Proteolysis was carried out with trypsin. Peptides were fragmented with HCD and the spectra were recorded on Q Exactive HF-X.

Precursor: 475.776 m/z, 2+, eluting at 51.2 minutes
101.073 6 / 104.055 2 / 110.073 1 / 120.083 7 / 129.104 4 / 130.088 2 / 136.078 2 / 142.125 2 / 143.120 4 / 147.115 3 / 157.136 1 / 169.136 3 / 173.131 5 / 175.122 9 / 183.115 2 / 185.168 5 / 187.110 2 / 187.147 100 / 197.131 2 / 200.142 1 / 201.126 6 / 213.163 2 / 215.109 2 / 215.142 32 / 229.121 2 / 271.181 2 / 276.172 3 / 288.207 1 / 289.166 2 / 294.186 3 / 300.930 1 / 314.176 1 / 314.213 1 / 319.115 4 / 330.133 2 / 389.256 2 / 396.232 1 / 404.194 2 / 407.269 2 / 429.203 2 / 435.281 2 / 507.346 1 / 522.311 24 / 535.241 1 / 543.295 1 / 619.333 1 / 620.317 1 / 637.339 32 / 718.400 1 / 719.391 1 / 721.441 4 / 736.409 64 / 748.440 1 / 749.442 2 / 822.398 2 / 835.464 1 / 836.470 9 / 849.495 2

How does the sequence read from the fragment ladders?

The uncharged mass of the precursor at m/z 475.776 (2+) is 949.537 Da.

y series, C-terminal end first, starting from the mass of water plus a proton (19.018):
y1 175.122: +156.104 = R
y2 288.207: +113.085 = L/I
y3 435.281: +147.074 = F
y4 522.311: +87.030 = S
y5 637.339: +115.028 = D
y6 736.409: +99.070 = V
y7 849.495: +113.086 = L/I
Going from the last y ion to the whole peptide (MH+): 101.05 = T

b ions: N-terminus first, starting mass one proton (1.007):
b2 215.142: +214.135 = a gap, perhaps L/I + T
b3 314.213: +99.071 = V

The spectrum is assigned to TLVDSFIR, calculated mass 949.523 Da. The ladders do not distinguish L from I.

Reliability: 99%
Fragment assignments: Imm-F 120.083, y1 175.122, internal LV-CO 185.168, a2 187.147, b2-H2O 197.131, internal LV 213.163, b2 215.142, y2-NH3 271.181, y2 288.207, b3 314.213, y3 435.281, y4 522.311, y5-H2O 619.333, y5-NH3 620.317, y5 637.339, y6-H2O 718.400, y6 736.409, y7 849.495